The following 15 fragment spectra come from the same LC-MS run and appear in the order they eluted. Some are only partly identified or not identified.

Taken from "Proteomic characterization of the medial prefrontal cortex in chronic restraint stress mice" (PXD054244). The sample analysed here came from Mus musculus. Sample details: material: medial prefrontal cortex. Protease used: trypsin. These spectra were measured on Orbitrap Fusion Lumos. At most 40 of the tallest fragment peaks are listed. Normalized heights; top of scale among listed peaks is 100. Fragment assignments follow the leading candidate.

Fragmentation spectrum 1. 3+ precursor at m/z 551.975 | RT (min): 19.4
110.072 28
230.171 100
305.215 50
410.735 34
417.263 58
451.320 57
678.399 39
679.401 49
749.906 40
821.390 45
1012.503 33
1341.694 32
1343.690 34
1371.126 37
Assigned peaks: none made
Proposed sequence: unassigned

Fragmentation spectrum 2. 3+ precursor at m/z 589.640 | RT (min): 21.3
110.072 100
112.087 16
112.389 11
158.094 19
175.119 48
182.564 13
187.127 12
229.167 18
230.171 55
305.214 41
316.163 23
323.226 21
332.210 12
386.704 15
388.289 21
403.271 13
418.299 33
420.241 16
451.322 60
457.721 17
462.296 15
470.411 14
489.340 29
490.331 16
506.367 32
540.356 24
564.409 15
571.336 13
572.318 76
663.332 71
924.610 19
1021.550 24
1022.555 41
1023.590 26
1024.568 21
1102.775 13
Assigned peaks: y1 451.32 | y2 564.41 | b1 420.24 | b3 663.33 | b5 2+ 457.72 | imm H 110.07 | cleaved tag 305.21
Proposed sequence: (tmtpro)-DQDHNEC(cam)IK(tmtpro) - fair, 80%

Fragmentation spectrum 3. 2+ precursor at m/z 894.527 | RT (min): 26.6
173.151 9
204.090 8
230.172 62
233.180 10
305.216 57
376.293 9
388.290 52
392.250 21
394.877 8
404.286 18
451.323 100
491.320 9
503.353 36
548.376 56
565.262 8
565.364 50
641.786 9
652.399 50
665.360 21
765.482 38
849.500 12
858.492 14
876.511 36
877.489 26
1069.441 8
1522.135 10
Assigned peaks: none made
Proposed sequence: not identified

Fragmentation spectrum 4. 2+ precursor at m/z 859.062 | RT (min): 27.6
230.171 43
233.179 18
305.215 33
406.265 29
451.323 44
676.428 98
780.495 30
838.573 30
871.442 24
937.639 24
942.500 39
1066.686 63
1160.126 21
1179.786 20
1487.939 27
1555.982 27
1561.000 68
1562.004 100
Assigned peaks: y1 451.32 | b1 406.27 | b2 838.57 | b3 937.64 | b4 1066.69 | cleaved tag 305.22
Proposed sequence: (tmtpro)-TK(tmtpro)VEISK(tmtpro) - good, 90%
Mods: a TMTpro tag on the N-terminus, a TMTpro tag on K2 and a TMTpro tag on K7; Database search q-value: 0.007

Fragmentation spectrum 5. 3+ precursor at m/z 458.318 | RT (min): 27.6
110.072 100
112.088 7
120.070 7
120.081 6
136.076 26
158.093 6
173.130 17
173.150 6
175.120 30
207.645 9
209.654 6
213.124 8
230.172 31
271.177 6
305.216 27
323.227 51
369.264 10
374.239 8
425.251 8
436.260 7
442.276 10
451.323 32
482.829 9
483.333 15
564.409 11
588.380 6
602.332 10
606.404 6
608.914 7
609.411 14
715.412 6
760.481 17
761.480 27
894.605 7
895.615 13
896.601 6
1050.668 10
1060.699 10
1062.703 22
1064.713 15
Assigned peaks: none made
Proposed sequence: none found

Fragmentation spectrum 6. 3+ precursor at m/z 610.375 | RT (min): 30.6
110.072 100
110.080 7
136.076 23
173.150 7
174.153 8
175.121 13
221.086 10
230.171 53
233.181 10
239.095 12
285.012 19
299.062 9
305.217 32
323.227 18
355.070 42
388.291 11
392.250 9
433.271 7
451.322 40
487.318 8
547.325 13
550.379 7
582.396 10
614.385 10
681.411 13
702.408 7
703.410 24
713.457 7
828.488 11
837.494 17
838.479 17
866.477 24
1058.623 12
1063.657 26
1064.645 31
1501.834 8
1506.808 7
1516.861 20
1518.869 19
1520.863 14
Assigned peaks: none made
Proposed sequence: no confident match

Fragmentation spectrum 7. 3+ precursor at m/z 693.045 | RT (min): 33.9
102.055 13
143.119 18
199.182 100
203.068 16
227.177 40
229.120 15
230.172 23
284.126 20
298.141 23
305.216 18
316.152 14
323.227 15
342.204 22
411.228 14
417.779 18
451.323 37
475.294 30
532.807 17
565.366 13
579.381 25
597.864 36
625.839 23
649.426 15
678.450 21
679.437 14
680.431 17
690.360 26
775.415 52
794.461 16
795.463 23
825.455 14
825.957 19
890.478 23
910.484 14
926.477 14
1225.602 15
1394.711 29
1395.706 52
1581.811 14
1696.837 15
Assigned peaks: y1 451.32 | y2 579.38 | y3 678.45 | y4 2+ 417.78 | imm E 102.06 | cleaved tag 305.22
Proposed sequence: (ac)-VELNSC(cam)SPQSVRVQK(tmtpro) - tentative, 55%

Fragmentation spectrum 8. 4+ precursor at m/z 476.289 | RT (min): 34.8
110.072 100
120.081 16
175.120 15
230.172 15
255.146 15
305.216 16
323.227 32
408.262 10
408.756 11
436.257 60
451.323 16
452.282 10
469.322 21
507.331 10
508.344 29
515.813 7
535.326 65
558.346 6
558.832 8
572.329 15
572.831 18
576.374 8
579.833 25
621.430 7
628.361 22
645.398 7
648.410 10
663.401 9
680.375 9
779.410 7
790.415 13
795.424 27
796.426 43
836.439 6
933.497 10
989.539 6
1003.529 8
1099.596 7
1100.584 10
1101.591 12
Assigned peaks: none made
Proposed sequence: not identified

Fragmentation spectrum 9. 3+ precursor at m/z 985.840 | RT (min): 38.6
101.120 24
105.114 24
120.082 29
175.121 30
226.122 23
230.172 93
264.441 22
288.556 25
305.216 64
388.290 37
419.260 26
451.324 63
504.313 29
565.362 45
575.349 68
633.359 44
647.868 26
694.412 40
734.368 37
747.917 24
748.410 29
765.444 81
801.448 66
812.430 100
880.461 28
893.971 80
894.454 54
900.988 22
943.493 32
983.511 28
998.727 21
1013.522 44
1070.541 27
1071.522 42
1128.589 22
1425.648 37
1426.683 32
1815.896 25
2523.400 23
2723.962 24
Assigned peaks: none made
Proposed sequence: no confident match

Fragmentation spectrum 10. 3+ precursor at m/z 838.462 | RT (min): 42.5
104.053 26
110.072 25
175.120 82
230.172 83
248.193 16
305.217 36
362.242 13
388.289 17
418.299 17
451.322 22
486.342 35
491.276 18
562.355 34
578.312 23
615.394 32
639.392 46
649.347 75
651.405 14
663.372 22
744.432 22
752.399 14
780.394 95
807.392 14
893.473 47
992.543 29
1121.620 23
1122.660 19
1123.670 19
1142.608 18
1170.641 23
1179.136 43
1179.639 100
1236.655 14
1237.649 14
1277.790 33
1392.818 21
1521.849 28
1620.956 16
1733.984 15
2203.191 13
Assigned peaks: none made
Proposed sequence: not identified

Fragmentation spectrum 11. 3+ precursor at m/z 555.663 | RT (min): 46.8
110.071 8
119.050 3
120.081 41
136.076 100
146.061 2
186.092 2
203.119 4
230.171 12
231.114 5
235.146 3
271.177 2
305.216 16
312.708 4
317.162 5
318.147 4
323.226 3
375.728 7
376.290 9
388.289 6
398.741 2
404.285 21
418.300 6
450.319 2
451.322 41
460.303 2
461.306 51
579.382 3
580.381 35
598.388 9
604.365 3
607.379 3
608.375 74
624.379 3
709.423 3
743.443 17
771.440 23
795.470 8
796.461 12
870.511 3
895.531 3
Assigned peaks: none made
Proposed sequence: unidentified

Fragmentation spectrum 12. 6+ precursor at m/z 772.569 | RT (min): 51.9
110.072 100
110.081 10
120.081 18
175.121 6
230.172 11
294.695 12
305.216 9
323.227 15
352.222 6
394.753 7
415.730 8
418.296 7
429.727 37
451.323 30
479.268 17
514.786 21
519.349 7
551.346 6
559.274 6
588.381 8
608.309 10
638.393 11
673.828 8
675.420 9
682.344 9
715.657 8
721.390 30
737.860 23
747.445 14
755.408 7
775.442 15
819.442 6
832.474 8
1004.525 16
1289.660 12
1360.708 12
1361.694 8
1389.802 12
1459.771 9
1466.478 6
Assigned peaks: none made
Proposed sequence: no confident match

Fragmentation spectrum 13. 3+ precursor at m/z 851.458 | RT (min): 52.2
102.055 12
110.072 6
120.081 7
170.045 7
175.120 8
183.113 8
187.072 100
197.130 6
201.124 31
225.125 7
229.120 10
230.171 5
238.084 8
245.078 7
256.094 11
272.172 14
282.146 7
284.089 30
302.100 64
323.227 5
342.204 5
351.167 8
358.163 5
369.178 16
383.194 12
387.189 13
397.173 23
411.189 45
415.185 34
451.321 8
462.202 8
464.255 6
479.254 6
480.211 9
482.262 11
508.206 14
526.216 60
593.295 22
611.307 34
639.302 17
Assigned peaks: none made
Proposed sequence: no confident match

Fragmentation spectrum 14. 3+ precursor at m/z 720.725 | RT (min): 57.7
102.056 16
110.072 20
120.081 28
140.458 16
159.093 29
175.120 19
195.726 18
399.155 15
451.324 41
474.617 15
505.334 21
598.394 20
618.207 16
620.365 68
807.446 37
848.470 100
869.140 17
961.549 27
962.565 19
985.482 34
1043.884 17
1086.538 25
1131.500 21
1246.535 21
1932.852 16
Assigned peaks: y1 175.12 | y8 985.48 | y9 1086.54 | b2 505.33 | b3 620.37 | b5 848.47 | b6 961.55 | imm E 102.06 | imm F 120.08
Proposed sequence: (tmtpro)-VTDVELITGLSFYQDR - good, 90%
Mods: a TMTpro tag on the N-terminus; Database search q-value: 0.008

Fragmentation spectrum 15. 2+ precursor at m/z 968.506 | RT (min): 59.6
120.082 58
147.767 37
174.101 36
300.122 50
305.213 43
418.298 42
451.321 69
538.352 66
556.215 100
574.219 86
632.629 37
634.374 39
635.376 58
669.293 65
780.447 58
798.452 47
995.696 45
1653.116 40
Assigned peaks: none made
Proposed sequence: unassigned